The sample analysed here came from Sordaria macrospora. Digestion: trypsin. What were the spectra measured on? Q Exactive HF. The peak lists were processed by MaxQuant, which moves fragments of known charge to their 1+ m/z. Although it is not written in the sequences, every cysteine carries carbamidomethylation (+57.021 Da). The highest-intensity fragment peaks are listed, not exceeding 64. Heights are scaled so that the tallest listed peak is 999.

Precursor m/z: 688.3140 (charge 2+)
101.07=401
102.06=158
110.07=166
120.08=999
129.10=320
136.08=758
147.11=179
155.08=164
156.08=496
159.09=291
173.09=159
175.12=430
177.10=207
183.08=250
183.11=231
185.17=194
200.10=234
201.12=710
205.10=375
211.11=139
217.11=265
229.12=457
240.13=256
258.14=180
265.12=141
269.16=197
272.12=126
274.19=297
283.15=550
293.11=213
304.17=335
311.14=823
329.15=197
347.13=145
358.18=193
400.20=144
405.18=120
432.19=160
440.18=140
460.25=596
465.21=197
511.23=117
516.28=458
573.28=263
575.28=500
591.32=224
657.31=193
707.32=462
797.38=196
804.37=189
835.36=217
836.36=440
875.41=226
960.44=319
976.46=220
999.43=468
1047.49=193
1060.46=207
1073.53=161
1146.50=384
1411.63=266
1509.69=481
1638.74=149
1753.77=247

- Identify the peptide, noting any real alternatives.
  EAQATAFEQMLH
Match probability: 99%

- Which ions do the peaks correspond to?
  - 156.08: y1
- 269.16: y2
- 400.20: y3
- 657.31: y5
- 804.37: y6
- 875.41: y7
- 1047.49: y9
- 329.15: b3
- 511.23: y4-NH3
- 183.08: b2-H2O
- 311.14: b3-H2O
- 102.06: a1
- 173.09: a2
- 405.18: internal FEQ
- 101.07: imm(Q)
- 110.07: imm(H)
- 120.08: imm(F)

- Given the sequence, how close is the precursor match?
  The calculated value is m/z 688.3192, and the resulting error is -7.5 ppm.

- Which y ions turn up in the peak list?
  y1, y2, y3, y5, y6, y7 and y9.

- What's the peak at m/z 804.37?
  You are looking at y6 at m/z 804.37, which corresponds to the last 6 residues (FEQMLH), charge 1+.

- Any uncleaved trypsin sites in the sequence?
  Missed sites: 0.